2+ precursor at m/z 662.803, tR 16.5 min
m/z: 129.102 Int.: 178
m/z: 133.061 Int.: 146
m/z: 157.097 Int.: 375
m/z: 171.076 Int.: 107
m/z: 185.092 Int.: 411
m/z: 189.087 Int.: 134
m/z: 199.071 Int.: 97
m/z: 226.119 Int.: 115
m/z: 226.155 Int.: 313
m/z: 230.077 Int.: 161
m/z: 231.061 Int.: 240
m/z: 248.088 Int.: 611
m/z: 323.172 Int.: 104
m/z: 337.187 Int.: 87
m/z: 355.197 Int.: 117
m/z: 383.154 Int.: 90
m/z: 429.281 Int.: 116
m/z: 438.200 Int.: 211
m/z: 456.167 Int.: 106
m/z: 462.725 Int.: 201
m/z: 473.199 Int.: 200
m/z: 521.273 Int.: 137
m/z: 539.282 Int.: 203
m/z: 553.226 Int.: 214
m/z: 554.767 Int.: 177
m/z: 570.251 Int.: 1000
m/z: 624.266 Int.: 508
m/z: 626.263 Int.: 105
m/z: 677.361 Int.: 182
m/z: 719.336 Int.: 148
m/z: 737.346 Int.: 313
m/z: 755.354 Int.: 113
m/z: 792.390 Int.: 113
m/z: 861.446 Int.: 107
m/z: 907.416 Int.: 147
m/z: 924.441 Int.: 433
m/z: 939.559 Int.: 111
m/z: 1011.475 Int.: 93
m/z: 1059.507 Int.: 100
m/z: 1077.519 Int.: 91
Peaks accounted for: 133.06: y1 +N | 248.09: y2 +D | 473.20: y4 +PQ | 570.25: y5 +P | 924.44: y8 +PKE | 462.73: y8++ | 1011.48: y9 +S | 554.77: y10++ +P | 755.35: b7 | 1077.52: b10 +PPQ | 230.08: y2-H2O | 231.06: y2-NH3 | 456.17: y4-NH3 | 553.23: y5-NH3 | 907.42: y8-NH3 | 199.07: b2-H2O | 383.15: b4-H2O | 737.35: b7-H2O | 1059.51: b10-H2O | 189.09: a2 | 157.10: int. SP-CO | 185.09: int. SP | 226.12: int. PQ | 226.16: int. PK | 323.17: int. PPQ | 337.19: int. PKE-H2O | 355.20: int. PKE | 438.20: int. PPQD | 539.28: int. PSPKE | 677.36: int. PKEPPQ
Interpretation: ESPSPKEPPQDN (very high, 99%)
Share of listed intensity explained: 81%; Bonds covered: 7 of 11; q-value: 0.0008; Source protein: Gap junction alpha-3 protein (GJA3, Q9Y6H8); Organism: Homo sapiens; Order not fixed by the main ion series: E1-S2, P5-E7, P9-Q10

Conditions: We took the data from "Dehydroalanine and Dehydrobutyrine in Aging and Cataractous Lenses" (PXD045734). Sampled organism(s): Homo sapiens. Experimental condition: material: lens fiber cells; extract: urea-insoluble fraction. Digestion: trypsin. Fragmentation: HCD; instrument: Q Exactive.